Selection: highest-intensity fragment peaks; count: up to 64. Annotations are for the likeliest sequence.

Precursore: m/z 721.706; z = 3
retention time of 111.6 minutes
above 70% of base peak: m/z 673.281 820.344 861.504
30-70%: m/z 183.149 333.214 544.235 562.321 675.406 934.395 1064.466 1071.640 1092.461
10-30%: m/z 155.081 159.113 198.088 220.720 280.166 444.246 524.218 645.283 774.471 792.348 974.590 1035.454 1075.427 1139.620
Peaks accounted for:
- y3 +SVK, 333.214
- y5 +TQ, 562.321
- y6 +L, 675.406
- y7 +V, 774.471
- y8 +S, 861.504
- y9 +L, 974.590
- y10 +P, 1071.640
- b4, 544.235
- b5 +E, 673.281
- b6 +F, 820.344
- b7 +N, 934.395
- b8 +T, 1035.454
- b9 +G, 1092.461
- y4-17, 444.246
- b9-17, 1075.427
- a5, 645.283
- a9, 1064.466
- int. GP, 155.081
Putative peptide: REEEEFNTGPLSVLTQSVK
Certainty: very strong, 99%
Not ruled out: none in contention
Formula: C93H151N25O34 | Matched intensity: 81% | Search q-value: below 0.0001 | Precursor neutral mass: 2162.096 Da | Residues whose order the peaks leave open: R1-E4, T15-Q16, S17-K19

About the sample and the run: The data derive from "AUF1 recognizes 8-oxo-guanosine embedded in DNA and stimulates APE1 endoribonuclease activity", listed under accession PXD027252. The sample comes from Homo sapiens. The study sought proteins that specifically recognise 8-oxo-guanosine ribonucleotides embedded in DNA, using biotinylated double-stranded oligonucleotide baits in pull-down assays followed by LC-MS/MS. Baits carried an unmodified ribo-G, an 8-oxo-riboG, or a ribose abasic-site analogue (rF) opposite dC, each under two IP conditions (300 and 400). Cleavage enzyme: trypsin. Run on Q Exactive, fragmented with HCD.